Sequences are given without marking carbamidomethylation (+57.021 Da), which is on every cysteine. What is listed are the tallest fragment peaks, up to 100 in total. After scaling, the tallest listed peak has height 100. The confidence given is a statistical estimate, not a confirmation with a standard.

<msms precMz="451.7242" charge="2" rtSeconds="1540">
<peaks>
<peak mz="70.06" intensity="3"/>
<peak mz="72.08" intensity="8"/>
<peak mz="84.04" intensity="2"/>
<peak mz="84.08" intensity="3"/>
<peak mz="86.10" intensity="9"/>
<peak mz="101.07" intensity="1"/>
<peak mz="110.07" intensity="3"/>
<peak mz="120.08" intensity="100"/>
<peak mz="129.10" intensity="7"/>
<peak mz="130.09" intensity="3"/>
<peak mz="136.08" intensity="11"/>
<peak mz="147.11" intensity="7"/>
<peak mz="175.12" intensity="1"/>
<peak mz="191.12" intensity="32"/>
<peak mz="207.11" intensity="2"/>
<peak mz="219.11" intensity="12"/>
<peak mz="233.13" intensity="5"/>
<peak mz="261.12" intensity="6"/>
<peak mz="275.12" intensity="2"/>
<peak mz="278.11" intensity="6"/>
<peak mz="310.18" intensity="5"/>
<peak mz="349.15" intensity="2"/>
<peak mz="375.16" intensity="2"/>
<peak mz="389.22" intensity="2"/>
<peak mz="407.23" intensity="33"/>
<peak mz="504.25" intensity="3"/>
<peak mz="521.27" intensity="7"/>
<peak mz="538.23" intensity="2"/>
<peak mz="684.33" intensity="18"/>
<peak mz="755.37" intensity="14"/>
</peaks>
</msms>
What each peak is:
70.06  imm(P)
84.08  imm(K-NH3)
120.08  imm(F)
129.10  y1-H2O
130.09  y1-NH3
136.08  imm(Y)
147.11  y1
191.12  a2
219.11  b2
233.13  PY-CO internal
261.12  PY internal
278.11  YN internal
310.18  y2
349.15  AYN internal
375.16  YNP internal
389.22  y3-H2O
407.23  y3
504.25  y4-NH3
521.27  y4
538.23  YNPY internal
684.33  y5
755.37  y6
Ranking:
  FAYNPYK (firm, 99%)
PTMs: none
Calculated monoisotopic mass: 901.4334 Da
Explained intensity: 91%
Cleavages seen: 6 of 6
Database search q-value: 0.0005
Termini: one end was not made by the enzyme
Residues whose order the peaks leave open: none

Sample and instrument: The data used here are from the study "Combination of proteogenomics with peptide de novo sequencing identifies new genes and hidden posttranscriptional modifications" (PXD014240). Origin (species): Sordaria macrospora. Sample conditions: strain: R19027 (wild type); genotype: wild type; genome: PRJNA391581; material: mycelium; time: 7 days; medium: BMM liquid medium; method: trypsin digestion, pH 8. The protease here was trypsin.